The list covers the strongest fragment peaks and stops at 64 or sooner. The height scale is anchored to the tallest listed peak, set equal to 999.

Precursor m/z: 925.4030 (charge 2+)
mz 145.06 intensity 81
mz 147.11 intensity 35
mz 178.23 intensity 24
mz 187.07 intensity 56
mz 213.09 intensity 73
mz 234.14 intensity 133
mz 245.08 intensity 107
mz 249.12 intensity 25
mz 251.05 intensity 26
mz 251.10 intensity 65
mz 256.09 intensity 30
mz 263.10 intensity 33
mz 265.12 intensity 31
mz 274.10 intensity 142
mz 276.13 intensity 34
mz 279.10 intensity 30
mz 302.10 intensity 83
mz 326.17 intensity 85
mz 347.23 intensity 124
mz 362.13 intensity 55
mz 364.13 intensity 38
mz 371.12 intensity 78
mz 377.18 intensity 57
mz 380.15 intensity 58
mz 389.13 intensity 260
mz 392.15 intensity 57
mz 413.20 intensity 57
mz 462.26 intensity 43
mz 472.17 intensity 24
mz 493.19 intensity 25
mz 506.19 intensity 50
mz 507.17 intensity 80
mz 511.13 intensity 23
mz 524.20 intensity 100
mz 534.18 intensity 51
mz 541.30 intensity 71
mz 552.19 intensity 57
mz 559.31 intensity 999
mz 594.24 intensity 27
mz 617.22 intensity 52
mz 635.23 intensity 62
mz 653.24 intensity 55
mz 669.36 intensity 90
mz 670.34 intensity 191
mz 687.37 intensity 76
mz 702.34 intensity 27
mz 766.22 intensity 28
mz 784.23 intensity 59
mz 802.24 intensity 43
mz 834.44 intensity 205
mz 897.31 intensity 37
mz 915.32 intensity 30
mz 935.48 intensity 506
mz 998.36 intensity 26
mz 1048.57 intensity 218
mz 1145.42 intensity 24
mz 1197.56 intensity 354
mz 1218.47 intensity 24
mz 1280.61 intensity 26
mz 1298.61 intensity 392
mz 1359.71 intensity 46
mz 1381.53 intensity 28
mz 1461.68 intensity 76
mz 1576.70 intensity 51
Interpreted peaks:
| m/z | ion |
|---|---|
| 147.11 | y1 |
| 234.14 | y2 |
| 347.23 | y3 |
| 462.26 | y4 |
| 559.31 | y5 |
| 687.37 | y6 |
| 834.44 | y7 |
| 935.48 | y8 |
| 1048.57 | y9 |
| 1197.56 | y10 |
| 1298.61 | y11 |
| 1461.68 | y12 |
| 1576.70 | y13 |
| 145.06 | b2 |
| 274.10 | b3 |
| 389.13 | b4 |
| 552.19 | b5 |
| 653.24 | b6 |
| 802.24 | b7 |
| 915.32 | b8 |
| 541.30 | y5-H2O |
| 669.36 | y6-H2O |
| 670.34 | y6-NH3 |
| 1280.61 | y11-H2O |
| 256.09 | b3-H2O |
| 371.12 | b4-H2O |
| 534.18 | b5-H2O |
| 635.23 | b6-H2O |
| 784.23 | b7-H2O |
| 897.31 | b8-H2O |
| 998.36 | b9-H2O |
| 1145.42 | b10-H2O |
| 524.20 | a5 |
| 187.07 | internal GE |
| 213.09 | internal PD |
| 245.08 | internal ED |
| 249.12 | internal TF |
| 251.05 | internal TC[+45.9877] |
| 251.10 | internal DY-CO |
| 265.12 | internal YT |
| 276.13 | internal FQ |
| 279.10 | internal DY |
| 302.10 | internal GED |
| 326.17 | internal PDL |
| 362.13 | internal DYT-H2O |
| 364.13 | internal TC[+45.9877]I |
| 377.18 | internal TFQ |
| 380.15 | internal DYT |
| 413.20 | internal PDLS |
Assignment: SGEDYTC[+45.9877]ITFQPDLSK
Posterior probability: 0.99
Elemental formula: C79H120N18O29S2 | Calculated monoisotopic mass: 1848.7910 Da | Precursor error: +0.2 ppm | Intensity explained: 91% | Bonds covered: 14 of 15 | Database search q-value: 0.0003 | Protein match: DNA topoisomerase 2-alpha (Top2a, Q01320)

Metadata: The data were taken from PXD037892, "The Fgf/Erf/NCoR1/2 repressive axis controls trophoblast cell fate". Sample species: Mus musculus. Conditions of this sample: strain: TSGFP trophoblast stem cell line; material: trophoblast stem cells; genotype: Tbl1x-3xFlag overexpression; treatment: PD0325901; dose: 3 µM; extract: anti-FLAG co-immunoprecipitation of nuclear extract, on-bead digest; method: Orbitrap Fusion Lumos. The peptides result from digestion with trypsin. Note that fragmentation was by HCD.